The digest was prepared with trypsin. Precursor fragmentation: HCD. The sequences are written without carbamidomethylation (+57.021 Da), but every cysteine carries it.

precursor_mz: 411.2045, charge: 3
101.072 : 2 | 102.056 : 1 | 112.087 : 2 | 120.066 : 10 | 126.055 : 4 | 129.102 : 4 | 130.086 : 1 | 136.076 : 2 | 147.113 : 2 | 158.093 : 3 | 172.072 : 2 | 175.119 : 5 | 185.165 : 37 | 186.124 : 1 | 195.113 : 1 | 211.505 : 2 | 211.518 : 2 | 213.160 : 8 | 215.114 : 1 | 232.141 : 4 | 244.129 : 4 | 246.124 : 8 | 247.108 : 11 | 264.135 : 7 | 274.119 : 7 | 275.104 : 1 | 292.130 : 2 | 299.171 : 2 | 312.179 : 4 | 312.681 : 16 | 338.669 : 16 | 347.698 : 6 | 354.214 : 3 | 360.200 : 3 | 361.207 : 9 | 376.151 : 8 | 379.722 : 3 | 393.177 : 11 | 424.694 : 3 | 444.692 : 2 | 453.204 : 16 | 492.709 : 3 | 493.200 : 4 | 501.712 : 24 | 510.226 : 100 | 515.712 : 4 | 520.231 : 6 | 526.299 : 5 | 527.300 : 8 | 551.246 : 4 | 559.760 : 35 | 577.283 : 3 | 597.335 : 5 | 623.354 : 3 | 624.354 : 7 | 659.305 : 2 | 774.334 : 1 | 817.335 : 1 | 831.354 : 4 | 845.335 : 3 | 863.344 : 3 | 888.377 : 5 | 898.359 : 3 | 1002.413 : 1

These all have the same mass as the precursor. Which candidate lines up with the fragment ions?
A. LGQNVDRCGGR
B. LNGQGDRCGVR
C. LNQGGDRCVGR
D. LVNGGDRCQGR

The answer is D, LVNGGDRCQGR.

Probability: 98%
Fragment ions: 510.226 = y9^2, 185.165 = a2, 559.760 = y10^2, 501.712 = y9-NH3^2, 453.204 = y8^2, 338.669 = y5^2, 213.160 = b2, 520.231 = y4, 175.119 = y1, 888.377 = y8-NH3, 551.246 = y10-NH3^2, 232.141 = y2, 831.354 = y7-NH3, 360.200 = y3, 158.093 = y1-NH3, 424.694 = y7^2, 172.072 = int NG, 112.087 = imm. R-NH3, 659.305 = y5-NH3, 101.072 = imm. Q, 444.692 = y8-NH3^2, 215.114 = y2-NH3, 774.334 = y6-NH3, 1002.413 = y9-NH3